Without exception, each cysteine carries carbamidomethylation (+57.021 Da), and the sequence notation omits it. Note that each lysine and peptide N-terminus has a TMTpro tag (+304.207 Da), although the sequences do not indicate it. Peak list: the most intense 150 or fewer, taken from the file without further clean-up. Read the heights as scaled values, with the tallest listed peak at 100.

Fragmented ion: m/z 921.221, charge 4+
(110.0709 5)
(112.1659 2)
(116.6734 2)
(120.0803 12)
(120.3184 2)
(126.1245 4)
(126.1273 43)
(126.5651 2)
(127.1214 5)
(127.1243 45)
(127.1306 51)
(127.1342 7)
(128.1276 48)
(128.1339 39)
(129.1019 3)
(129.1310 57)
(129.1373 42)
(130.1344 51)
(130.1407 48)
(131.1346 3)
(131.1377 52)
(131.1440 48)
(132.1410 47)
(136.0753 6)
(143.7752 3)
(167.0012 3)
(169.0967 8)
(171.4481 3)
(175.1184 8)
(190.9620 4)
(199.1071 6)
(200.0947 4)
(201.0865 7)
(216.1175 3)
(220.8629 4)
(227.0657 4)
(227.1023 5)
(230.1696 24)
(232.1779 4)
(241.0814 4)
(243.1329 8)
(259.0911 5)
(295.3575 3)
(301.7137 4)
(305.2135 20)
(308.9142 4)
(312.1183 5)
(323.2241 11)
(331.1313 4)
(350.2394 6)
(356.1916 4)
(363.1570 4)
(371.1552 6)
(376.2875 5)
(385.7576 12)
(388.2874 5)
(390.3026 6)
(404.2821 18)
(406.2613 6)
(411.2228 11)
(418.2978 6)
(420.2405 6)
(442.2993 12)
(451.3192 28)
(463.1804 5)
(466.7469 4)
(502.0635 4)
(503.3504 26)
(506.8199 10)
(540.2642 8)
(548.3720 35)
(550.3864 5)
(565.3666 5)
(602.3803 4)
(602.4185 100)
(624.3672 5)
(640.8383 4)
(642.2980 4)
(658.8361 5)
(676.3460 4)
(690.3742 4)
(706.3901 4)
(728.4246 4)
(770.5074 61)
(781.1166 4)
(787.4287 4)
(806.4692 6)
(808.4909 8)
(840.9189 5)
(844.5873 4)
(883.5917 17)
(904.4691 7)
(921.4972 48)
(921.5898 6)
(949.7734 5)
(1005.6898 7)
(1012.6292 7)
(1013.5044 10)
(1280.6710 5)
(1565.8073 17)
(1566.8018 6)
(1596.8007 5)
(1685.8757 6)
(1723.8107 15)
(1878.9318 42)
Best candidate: VVVPAIEEAEADEFPTDGEVTAQEEDRK
Certainty: 90%
Alternative assignments: none
Chemical formula: C147[13C]14H255N35[15N]4O58
Calculated monoisotopic mass: 3680.8554 Da
Matched intensity: 72%
Cleavages seen: 13 of 27
Organism: Mus musculus
Fragment assignments: [(120.0803, "imm. F"), (126.1245, "reporter ion"), (126.1273, "reporter ion"), (127.1214, "reporter ion"), (127.1243, "reporter ion"), (127.1306, "reporter ion"), (127.1342, "reporter ion"), (128.1276, "reporter ion"), (128.1339, "reporter ion"), (129.1310, "reporter ion"), (129.1373, "reporter ion"), (130.1344, "reporter ion"), (130.1407, "reporter ion"), (131.1346, "reporter ion"), (131.1377, "reporter ion"), (131.1440, "reporter ion"), (132.1410, "reporter ion"), (169.0967, "int. PA"), (199.1071, "int. PT"), (201.0865, "int. EA"), (241.0814, "int. EE-H2O"), (243.1329, "int. IE"), (259.0911, "int. EE"), (305.2135, "cleaved tag"), (371.1552, "int. PTDG"), (376.2875, "a1"), (404.2821, "b1"), (411.2228, "int. PAIE"), (451.3192, "y1"), (463.1804, "int. ADEF"), (503.3504, "b2"), (540.2642, "int. PAIEE"), (602.4185, "b3"), (640.8383, "y8 2+"), (690.3742, "y9 2+"), (770.5074, "b5"), (840.9189, "y12 2+"), (883.5917, "b6"), (1012.6292, "b7"), (1013.5044, "y15 2+"), (1280.6710, "y8"), (1565.8073, "y11"), (1566.8018, "y11 13C"), (1878.9318, "y14")]

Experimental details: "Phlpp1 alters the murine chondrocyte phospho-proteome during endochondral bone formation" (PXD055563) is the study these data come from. The biological source of the sample is Mus musculus. Conditions of this sample: material: chondrocytes; extract: total protein (unenriched); fraction: 02. The enzyme used for digestion was trypsin. Instrument of acquisition: Orbitrap Fusion Lumos.